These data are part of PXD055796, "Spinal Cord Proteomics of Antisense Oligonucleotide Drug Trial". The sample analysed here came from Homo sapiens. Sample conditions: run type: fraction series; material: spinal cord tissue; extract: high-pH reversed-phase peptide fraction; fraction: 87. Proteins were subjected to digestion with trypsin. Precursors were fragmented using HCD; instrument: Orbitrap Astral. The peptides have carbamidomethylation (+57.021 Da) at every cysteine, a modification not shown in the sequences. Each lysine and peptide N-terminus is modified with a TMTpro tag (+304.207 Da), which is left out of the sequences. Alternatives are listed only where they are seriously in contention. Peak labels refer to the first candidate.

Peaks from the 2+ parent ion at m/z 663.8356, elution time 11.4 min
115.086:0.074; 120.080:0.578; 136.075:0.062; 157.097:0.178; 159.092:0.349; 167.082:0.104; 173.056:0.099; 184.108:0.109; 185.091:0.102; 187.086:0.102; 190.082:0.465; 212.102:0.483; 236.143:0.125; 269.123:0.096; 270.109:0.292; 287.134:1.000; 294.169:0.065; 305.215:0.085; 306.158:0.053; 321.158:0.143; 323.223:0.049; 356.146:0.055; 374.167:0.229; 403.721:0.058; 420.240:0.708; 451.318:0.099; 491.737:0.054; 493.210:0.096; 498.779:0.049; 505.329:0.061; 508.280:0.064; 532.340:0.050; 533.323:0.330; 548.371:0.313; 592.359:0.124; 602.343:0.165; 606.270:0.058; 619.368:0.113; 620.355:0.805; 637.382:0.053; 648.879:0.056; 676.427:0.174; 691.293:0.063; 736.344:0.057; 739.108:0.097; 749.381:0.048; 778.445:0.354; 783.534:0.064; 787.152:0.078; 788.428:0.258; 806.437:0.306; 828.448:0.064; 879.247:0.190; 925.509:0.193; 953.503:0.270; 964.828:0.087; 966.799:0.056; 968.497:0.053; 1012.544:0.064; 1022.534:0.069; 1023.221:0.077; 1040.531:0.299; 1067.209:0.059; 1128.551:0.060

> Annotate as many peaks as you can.
* 190.08 = y2
* 287.13 = y3
* 374.17 = y4
* 420.24 = b1
* 533.32 = b2
* 620.36 = b3
* 806.44 = b4
* 953.50 = b5
* 1040.53 = b6
* 173.06 = y2-NH3
* 269.12 = y3-H2O
* 270.11 = y3-NH3
* 602.34 = b3-H2O
* 788.43 = b4-H2O
* 1022.53 = b6-H2O
* 505.33 = a2
* 592.36 = a3
* 778.45 = a4
* 925.51 = a5
* 1012.54 = a6
* 157.10 = int SP-CO
* 167.08 = int SP-H2O
* 184.11 = int PN-CO
* 185.09 = int SP
* 212.10 = int PN
* 120.08 = imm(F)
* 159.09 = imm(W)
* 305.22 = whole tag

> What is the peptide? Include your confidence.
#1 DISWFSPNG	99%

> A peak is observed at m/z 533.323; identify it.
Peak at m/z 533.323, assigned b2: the first 2 residues (DI), charge 1+.

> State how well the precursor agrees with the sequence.
From the calculated m/z, 663.8361, an error of -0.8 ppm follows.